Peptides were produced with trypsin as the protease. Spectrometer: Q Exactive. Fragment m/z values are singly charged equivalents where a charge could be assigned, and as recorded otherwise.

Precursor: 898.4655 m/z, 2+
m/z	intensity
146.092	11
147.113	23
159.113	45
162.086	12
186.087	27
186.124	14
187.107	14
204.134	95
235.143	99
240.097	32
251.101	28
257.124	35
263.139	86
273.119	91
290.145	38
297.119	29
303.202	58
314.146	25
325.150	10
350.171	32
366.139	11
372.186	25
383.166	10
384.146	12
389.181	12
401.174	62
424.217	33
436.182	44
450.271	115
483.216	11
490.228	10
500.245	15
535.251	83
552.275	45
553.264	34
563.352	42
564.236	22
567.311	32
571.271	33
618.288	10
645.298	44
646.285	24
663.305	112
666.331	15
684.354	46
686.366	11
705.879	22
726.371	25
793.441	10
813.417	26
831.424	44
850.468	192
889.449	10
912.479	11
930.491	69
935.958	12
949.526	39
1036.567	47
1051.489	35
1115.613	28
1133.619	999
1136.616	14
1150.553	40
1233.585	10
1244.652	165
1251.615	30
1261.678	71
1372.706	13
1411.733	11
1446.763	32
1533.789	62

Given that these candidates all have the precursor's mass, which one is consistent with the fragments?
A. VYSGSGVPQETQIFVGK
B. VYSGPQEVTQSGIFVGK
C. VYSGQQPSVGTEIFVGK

Candidate C, VYSGQQPSVGTEIFVGK. b and y ion matches: 10 for A, 10 for B and 18 for C.

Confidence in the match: almost certain, 99%
Identified fragments:
147.113	y1
186.087	int. GQ
186.124	y2-H2O
187.107	y2-NH3
204.134	y2
235.143	a2
251.101	int. YS
257.124	int. QQ
263.139	b2
273.119	int. SGQ
303.202	y3
314.146	int. GQQ
350.171	b3
389.181	b4-H2O
401.174	int. SGQQ
436.182	int. YSGQ
450.271	y4
535.251	b5
563.352	y5
567.311	y11^2+
571.271	int. PSVGTE
645.298	b6-H2O
646.285	b6-NH3
663.305	b6
686.366	y13-H2O^2+
793.441	y7
850.468	y8
949.526	y9
1036.567	y10
1115.613	y11-H2O
1133.619	y11
1244.652	y12-NH3
1261.678	y12
1372.706	y13-NH3
1446.763	y14
1533.789	y15